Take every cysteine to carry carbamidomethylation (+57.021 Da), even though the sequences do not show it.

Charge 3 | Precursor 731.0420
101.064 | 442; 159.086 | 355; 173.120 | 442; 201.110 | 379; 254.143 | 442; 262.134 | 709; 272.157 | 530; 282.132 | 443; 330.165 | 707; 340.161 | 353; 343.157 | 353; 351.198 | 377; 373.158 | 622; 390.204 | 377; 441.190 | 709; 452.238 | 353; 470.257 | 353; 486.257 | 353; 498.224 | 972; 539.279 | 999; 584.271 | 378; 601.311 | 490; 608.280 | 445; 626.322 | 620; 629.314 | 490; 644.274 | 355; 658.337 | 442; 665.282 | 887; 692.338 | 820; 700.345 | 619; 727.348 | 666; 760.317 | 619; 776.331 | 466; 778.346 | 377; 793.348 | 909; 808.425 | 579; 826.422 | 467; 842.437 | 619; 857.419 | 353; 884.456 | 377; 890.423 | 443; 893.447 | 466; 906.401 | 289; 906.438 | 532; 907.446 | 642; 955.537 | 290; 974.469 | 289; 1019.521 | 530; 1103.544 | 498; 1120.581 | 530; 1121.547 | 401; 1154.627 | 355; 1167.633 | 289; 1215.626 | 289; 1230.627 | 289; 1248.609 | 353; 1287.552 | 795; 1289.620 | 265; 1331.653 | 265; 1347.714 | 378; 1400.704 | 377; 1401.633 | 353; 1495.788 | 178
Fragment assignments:
- int DLT, 330.165
- y3, 390.204
- b5-H2O, 539.279
- b6, 658.337
- y5, 665.282
- b7-H2O, 727.348
- y6-NH3, 776.331
- y6, 793.348
- b8-H2O, 826.422
- y7-CH4SO, 842.437
- y7, 906.438
- y8, 1019.521
- y9-NH3, 1103.544
- y9, 1120.581
- b11-H2O, 1154.627
- y10-H2O, 1230.627
- y10, 1248.609
- y11, 1347.714
Top candidate: TVQDLTSVVQTLLQQM[+15.9949]QDK
Estimated probability: 99%
Other possibilities: none close
Formula: C92H159N25O34S
Error: -7.3 ppm
Bonds covered: 9 of 18
Order not shown by the fragments: T1-T6, S7-V8, Q15-M16, Q17-K19

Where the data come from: Origin (species): Homo sapiens. Experimental condition: strain: induced pluripotent stem cell line 606A1, passage 46; material: cell lysate. Enzyme: trypsin. These spectra were measured on TripleTOF 5600.